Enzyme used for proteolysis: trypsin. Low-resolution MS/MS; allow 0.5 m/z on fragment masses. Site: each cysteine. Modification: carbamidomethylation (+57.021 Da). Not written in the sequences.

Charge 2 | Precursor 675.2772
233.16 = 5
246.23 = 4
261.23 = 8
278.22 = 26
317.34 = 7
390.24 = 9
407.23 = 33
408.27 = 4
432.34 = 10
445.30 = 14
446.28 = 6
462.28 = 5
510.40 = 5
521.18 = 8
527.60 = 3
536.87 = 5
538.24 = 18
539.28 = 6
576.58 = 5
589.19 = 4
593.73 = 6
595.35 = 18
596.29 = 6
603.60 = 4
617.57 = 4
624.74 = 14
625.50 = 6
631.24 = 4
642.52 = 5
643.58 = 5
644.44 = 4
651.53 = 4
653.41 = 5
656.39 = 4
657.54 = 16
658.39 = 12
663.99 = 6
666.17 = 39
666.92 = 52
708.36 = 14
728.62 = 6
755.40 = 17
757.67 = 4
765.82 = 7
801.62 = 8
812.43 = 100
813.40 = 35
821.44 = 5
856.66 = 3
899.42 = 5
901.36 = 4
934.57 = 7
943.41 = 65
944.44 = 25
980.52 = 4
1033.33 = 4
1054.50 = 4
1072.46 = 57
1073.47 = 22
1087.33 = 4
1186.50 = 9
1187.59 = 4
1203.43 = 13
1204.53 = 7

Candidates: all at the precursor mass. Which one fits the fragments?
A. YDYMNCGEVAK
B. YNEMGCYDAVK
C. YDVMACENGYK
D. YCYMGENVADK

Answer: B (YNEMGCYDAVK). b and y ions matched to peaks: 6 for A, 16 for B, 3 for C and 4 for D.

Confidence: near certain, 99%
Fragment matches: 246.23 is y2, 261.23 is b2-NH3, 278.22 is b2, 317.34 is y3, 390.24 is b3-NH3, 407.23 is b3, 408.27 is b3 isotope, 432.34 is y4, 510.40 is a4, 521.18 is b4-NH3, 536.87 is y9++, 538.24 is b4, 539.28 is b4 isotope, 595.35 is y5, 596.29 is y5 isotope, 666.17 is p-H2O++, 755.40 is y6, 812.43 is y7, 813.40 is y7 isotope, 901.36 is b7-NH3, 943.41 is y8, 944.44 is y8 isotope, 1033.33 is b8, 1054.50 is y9-H2O, 1072.46 is y9, 1073.47 is y9 isotope, 1087.33 is b9-NH3, 1186.50 is y10, 1187.59 is y10 isotope, 1203.43 is b10, 1204.53 is b10 isotope